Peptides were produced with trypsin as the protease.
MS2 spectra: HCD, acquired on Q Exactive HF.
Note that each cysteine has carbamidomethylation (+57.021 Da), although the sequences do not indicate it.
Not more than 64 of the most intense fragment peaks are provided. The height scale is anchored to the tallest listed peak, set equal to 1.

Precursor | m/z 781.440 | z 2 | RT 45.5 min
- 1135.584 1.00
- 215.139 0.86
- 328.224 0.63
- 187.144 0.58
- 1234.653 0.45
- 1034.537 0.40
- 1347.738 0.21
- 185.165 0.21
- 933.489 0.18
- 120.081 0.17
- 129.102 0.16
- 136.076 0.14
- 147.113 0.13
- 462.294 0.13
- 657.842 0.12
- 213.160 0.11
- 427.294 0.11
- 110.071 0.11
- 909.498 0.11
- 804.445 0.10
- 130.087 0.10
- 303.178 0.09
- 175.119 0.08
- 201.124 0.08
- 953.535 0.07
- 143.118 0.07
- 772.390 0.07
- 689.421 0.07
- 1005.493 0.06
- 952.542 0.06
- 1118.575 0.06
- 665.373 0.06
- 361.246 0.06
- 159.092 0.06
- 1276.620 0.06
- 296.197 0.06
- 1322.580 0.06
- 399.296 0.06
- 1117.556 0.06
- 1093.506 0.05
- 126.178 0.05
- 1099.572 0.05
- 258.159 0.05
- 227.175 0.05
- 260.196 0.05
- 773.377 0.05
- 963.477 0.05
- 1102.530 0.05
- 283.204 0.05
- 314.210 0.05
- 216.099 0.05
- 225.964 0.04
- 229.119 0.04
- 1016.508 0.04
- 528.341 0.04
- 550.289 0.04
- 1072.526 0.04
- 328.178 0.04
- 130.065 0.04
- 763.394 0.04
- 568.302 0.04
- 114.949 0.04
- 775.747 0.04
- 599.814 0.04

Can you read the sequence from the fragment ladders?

The precursor ion (m/z 781.440, charge 2+) has a neutral mass of 1560.865 Da.

y ladder (C-terminus first), start = water + proton (19.018):
y1 147.113: +128.095 = K
y2 260.196: +113.083 = L/I
y3 361.246: +101.050 = T
y4 462.294: +101.048 = T
y6 689.421: +227.127 = a gap that could be A + R, or L/I + N, or Q + V
y7 804.445: +115.024 = D
y8 933.489: +129.044 = E
y9 1034.537: +101.048 = T
y10 1135.584: +101.047 = T
y11 1234.653: +99.069 = V
y12 1347.738: +113.085 = L/I
How far from the last y ion to MH+? 214.13 = a gap that could be L/I + T

The b ladder begins at 1.007 (a proton) and is read from the N-terminus:
b2 215.139: +214.132 = a gap that could be L/I + T
b3 328.224: +113.085 = L/I
b4 427.294: +99.070 = V
b5 528.341: +101.047 = T

That gives [gap 214.132]LVTTED[gap 227.127]TTLK; these steps do not settle the rest. Read L as L or I.

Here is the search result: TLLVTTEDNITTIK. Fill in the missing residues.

214.132: TL, 214.132 by calculation
227.127: NI, 227.127 by calculation
Whole peptide: calculated 1560.861 Da, measured 1560.865.

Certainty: 99%
Explained peaks: y1-H2O at 129.10 | y1-NH3 at 130.09 | y1 at 147.11 | internal LV-CO at 185.17 | a2 at 187.14 | internal VT at 201.12 | internal LV at 213.16 | b2 at 215.14 | internal LL at 227.18 | y2 at 260.20 | internal LVT-H2O at 296.20 | internal LVT at 314.21 | b3 at 328.22 | y3 at 361.25 | a4 at 399.30 | b4 at 427.29 | y4 at 462.29 | b5 at 528.34 | y10^2 at 568.30 | y12-H2O^2 at 665.37 | y6 at 689.42 | y7 at 804.45 | y8 at 933.49 | y9 at 1034.54 | y10 at 1135.58 | y11 at 1234.65 | y12 at 1347.74